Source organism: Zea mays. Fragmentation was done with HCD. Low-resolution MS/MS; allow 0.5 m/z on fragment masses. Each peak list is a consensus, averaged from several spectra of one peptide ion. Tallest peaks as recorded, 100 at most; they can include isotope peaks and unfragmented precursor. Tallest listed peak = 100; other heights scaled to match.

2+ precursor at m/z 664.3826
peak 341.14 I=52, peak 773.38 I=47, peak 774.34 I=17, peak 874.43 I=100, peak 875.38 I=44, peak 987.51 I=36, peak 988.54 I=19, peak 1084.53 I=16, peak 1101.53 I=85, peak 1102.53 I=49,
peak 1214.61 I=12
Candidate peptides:
1. ILNLTELELNR (prob. 99%)
Formula: C58H102N16O19
Calculated monoisotopic mass: 1326.7507 Da
Order taken from the database: E6-R11
Explained peaks: y7 = 874.43; y9 = 1101.53; b3 = 341.14; y9 isotope = 1102.53; y6 = 773.38; y7 isotope = 875.38; y8 = 987.51; y8 isotope = 988.54; y6 isotope = 774.34; y9-NH3 = 1084.53; y10 = 1214.61